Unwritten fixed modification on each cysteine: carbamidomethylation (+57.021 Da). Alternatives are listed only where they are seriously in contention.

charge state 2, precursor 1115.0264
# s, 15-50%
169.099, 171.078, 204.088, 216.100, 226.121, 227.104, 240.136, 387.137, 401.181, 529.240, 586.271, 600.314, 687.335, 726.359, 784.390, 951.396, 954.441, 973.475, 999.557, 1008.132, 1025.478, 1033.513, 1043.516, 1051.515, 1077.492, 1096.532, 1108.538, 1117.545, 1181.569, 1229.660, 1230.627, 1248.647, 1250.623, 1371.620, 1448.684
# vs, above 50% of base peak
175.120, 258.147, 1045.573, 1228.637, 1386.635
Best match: TNQGLQTDQREDPECAKPAA
Estimated confidence: 85%
Cleavages seen: 4 of 19 | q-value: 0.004 | Source protein: Complement C3 (C3, P01026) | Location: 647-666 | Cleavage: one end was not made by the enzyme | Order taken from the database: T1-N2, Q3-G4, L5-D12, P13-K17, P18-A20
Peak assignments: b2 (216.100) | y3-H2O (240.136) | y3 (258.147) | b4 (401.181) | b12 (1386.635)

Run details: The study's record names Rattus norvegicus and Cavia porcellus. Peptides were produced with trypsin as the protease. Precursors were fragmented using HCD; instrument: Q Exactive.